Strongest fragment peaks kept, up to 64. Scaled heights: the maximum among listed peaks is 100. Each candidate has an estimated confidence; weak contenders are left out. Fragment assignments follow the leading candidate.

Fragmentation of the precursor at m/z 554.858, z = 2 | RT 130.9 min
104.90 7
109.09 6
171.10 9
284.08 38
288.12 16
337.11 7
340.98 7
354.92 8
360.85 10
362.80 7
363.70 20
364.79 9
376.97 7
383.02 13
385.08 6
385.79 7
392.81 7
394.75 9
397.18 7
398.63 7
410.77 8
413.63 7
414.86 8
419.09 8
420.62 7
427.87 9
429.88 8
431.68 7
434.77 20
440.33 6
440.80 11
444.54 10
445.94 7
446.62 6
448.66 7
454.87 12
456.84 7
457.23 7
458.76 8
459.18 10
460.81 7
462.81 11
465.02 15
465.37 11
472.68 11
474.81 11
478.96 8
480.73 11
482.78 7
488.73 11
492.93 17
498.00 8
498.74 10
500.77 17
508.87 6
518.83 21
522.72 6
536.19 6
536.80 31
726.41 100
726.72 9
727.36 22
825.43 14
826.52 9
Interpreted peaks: 171.10 = b2, 284.08 = b3, 288.12 = y2, 363.70 = y6²⁺, 385.08 = y3-H2O, 726.41 = y6, 825.43 = y7, 826.52 = y7 13C
Leading candidate: GIIVPIIDLR
Reliability: secure, 99%
Modified residues: none
Formula: C52H93N13O13
Monoisotopic mass: 1107.7016 Da
Matched intensity: 28%
Backbone bonds with an ion: 4 of 9
Source protein: Chemotaxis protein CheW (cheW3, Q0K4P2)
Residues: 58-67
Species: Cupriavidus necator
Residues whose order the peaks leave open: G1-I2, P5-D8, L9-R10

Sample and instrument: Species: Cupriavidus necator H16. Recorded for this sample: strain: H16 (ATCC 17699); material: cell pellet; medium: defined minimal medium DSM 55 modified. The enzyme used for digestion was trypsin. MS instrument: Orbitrap Fusion Lumos. Fragment m/z values are accurate only to about 0.5.